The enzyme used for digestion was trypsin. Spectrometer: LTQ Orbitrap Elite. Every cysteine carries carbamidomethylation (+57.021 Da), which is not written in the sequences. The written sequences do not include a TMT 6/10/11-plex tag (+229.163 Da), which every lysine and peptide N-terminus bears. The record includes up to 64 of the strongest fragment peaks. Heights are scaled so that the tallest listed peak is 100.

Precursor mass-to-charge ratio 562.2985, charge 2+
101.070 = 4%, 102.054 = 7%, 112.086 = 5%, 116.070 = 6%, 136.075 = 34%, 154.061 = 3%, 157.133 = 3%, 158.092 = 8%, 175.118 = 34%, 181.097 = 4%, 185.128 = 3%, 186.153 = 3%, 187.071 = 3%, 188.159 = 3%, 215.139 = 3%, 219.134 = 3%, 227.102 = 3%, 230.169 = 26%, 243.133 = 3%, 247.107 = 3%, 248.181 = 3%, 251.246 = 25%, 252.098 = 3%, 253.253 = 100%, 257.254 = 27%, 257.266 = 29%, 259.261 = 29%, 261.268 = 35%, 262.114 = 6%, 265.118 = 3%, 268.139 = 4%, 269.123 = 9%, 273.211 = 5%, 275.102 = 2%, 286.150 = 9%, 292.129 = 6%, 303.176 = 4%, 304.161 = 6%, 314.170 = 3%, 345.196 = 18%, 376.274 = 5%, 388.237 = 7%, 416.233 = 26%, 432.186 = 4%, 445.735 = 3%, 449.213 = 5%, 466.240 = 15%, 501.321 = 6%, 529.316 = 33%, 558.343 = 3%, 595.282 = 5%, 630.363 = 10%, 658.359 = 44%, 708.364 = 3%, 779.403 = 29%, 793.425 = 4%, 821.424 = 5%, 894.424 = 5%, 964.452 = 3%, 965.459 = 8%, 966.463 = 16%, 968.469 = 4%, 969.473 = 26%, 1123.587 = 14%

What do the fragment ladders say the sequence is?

The precursor at m/z 562.2985, charge 2+, has a neutral mass of 1122.582 Da.

Starting from water plus a proton (19.018), the y series reads from the C-terminus:
y1 175.118: +156.100 = R
y2 303.176: +128.058 = Q
y3 466.240: +163.064 = Y
y4 595.282: +129.042 = E
y5 708.364: +113.082 = L/I
y6 779.403: +71.039 = A
Mass difference, last y ion to MH+: 344.19 = D with the terminal +229.16

b series, N-terminal residue first, counted from a proton (1.007):
b1 345.196: +344.189 = D with the terminal +229.16
b2 416.233: +71.037 = A
b3 529.316: +113.083 = L/I
b4 658.359: +129.043 = E
b5 821.424: +163.065 = Y
The gap from the last b ion to the whole peptide (MH+, less water) is 284.16, which corresponds to perhaps Q + R (order unknown)

Spectrum assigned to DALEYQR (calc. 1122.587 Da). These steps cannot tell L from I.

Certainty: 0.99
Peak identities:
101.070	Imm-Q
102.054	Imm-E
112.086	Imm-R-NH3
136.075	Imm-Y
158.092	y_1-NH3
175.118	y_1
230.169	whole tag
286.150	y_2-NH3
303.176	y_2
314.170	int. ALE
345.196	b_1
388.237	a_2
416.233	b_2
449.213	y_3-NH3
466.240	y_3
501.321	a_3
529.316	b_3
595.282	y_4
630.363	a_4
658.359	b_4
708.364	y_5
779.403	y_6
793.425	a_5
821.424	b_5
1123.587	precursor